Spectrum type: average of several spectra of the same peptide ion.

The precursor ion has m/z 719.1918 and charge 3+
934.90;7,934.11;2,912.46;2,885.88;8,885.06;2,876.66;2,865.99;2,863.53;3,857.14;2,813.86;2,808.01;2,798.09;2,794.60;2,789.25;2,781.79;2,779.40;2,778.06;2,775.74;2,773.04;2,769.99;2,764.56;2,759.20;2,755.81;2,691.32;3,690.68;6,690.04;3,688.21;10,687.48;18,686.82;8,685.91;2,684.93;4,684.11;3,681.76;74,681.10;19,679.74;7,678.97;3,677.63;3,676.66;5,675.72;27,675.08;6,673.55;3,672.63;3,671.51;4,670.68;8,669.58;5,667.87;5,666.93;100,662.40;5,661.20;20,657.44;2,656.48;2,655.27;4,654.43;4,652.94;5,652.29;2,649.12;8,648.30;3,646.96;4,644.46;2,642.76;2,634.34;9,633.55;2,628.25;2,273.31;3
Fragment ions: 687.48 = y10^2 | 655.27 = y5-H3PO4 | 686.82 = precursor-H3PO4^3
First choice: (me2)-ENS(ph)DNDDDDDC(cam)S(ph)TS(ph)EK(ac)
Chance of being right: 0.20
Lower-ranked matches: (me2)-ENS(ph)DNDDDDDC(cam)ST(ph)S(ph)EK(ac) (prob. 0.15); (me2)-ENSDNDDDDDC(cam)S(ph)T(ph)S(ph)EK(ac) (prob. 0.10); (me2)-ENS(ph)DNDDDDDC(cam)S(ph)T(ph)SEK(ac) (prob. 0.10)

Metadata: The biological material was derived from Plasmodium falciparum. The fragmentation method was CID. The fragment scans are low resolution (about ±0.5 m/z).